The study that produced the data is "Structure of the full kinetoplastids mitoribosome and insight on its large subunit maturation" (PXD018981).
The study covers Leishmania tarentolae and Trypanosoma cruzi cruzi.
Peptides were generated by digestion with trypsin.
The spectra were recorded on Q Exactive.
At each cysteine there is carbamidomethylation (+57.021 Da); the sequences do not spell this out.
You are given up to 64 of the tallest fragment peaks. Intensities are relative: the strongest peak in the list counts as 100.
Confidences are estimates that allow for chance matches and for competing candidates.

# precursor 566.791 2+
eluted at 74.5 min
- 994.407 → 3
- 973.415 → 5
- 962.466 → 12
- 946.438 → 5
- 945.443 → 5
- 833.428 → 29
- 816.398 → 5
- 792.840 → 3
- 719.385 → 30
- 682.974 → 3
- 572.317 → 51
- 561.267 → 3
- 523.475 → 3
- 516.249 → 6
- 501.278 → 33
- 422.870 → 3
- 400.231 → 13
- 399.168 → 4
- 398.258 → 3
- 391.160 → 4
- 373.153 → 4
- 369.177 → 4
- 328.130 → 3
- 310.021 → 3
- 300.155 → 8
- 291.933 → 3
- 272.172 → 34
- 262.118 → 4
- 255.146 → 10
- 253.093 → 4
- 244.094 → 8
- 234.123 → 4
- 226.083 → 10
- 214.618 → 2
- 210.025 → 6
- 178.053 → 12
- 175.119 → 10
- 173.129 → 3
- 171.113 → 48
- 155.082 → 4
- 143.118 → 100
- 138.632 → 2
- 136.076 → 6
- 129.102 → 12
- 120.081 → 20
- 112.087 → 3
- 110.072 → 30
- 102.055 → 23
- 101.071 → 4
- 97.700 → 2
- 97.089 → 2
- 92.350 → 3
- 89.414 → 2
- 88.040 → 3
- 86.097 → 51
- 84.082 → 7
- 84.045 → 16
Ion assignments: 175.119 (y1 +R), 272.172 (y2 +P), 400.231 (y3 +Q), 501.278 (y4 +T), 572.317 (y5 +A), 719.385 (y6 +F), 833.428 (y7 +N), 962.466 (y8 +E), 171.113 (b2 +GL), 300.155 (b3 +E), 561.267 (b5 +NF), 255.146 (y2-NH3), 816.398 (y7-NH3), 945.443 (y8-NH3), 143.118 (a2), 226.083 (int. EN-H2O), 234.123 (int. NF-CO), 244.094 (int. EN), 262.118 (int. NF), 373.153 (int. ENF-H2O), 391.160 (int. ENF), 84.045 (E-H2O immonium), 86.097 (L/I immonium), 101.071 (Q immonium), 102.055 (E immonium), 112.087 (R-NH3 immonium), 120.081 (F immonium), 946.438 (y8-NH3 isotope)
Possible peptides:
  GLENFATQPR (0.99)
Elemental formula: C49H77N15O16
Calculated monoisotopic mass: 1131.5673 Da
Bond coverage: 8 of 9
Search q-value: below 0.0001
Source protein: Large ribosomal subunit protein uL15/eL18 domain-containing protein (LtaPh_1600200, A0A640KE63)
Protein positions: 334-343
Organism: Leishmania tarentolae
Precursor neutral mass: 1131.567 Da